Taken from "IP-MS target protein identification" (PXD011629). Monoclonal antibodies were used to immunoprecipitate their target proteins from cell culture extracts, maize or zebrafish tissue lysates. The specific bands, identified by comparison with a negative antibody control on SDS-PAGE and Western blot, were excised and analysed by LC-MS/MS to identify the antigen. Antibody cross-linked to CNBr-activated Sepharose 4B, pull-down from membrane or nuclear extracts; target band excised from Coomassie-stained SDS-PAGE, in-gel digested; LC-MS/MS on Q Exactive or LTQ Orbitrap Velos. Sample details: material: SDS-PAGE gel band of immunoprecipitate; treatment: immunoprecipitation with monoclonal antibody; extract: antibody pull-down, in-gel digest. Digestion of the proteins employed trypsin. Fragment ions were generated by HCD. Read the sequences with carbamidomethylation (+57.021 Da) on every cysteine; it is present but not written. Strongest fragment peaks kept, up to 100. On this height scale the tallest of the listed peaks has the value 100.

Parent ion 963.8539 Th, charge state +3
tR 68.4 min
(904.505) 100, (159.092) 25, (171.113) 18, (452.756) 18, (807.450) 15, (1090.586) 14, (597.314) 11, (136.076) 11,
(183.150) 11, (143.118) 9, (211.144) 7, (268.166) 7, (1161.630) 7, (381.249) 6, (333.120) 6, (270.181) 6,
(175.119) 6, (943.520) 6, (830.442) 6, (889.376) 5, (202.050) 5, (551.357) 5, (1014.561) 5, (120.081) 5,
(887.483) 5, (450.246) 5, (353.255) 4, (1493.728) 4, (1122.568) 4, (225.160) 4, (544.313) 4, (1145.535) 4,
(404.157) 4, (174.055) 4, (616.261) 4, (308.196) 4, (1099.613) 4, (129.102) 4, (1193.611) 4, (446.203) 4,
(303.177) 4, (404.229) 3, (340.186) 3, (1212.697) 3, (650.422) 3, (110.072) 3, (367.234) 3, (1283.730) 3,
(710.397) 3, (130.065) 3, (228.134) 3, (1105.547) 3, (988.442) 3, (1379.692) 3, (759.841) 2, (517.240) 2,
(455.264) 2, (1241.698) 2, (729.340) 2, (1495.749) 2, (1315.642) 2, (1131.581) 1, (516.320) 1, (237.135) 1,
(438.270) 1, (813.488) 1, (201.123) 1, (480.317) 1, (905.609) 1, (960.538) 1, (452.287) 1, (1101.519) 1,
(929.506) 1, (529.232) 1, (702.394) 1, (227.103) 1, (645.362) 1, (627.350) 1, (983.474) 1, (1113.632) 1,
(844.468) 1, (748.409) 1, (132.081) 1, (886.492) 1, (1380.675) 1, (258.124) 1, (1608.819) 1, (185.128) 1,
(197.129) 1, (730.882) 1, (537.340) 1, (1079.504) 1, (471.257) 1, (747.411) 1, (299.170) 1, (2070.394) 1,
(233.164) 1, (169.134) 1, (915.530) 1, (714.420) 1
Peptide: AVVPLGLYTGQLALNWAW[Dioxidation]PPIFFGAR
Confidence: 0.60
Runners-up: AVVPLGLYTGQLALNW[Dioxidation]AWPPIFFGAR (confidence 0.30)
Protein's organism: Homo sapiens
Peak labels (best match): 175.119 y_1, 303.177 y_3, 450.246 y_4, 597.314 y_5, 710.397 y_6, 807.450 y_7, 404.229 y_7²⁺, 904.505 y_8, 452.756 y_8²⁺, 1122.568 y_9, 1193.611 y_10, 1379.692 y_11, 1493.728 y_12, 171.113 b_2, 270.181 b_3, 367.234 b_4, 480.317 b_5, 537.340 b_6, 650.422 b_7, 813.488 b_8, 1099.613 b_11, 1212.697 b_12, 1283.730 b_13, 887.483 y_8-NH3, 1105.547 y_9-NH3, 143.118 a_2, 169.134 int(VP-CO), 183.150 int(PL-CO), 185.128 int(LA), 197.129 int(VP), 211.144 int(PL), 228.134 int(LN), 258.124 int(WA), 268.166 int(PLG), 299.170 int(GQL), 308.196 int(PPI), 381.249 int(PLGL), 455.264 int(PPIF), 544.313 int(PLGLY), 645.362 int(PLGLYT), 120.081 immonium F, 136.076 immonium Y, 159.092 immonium W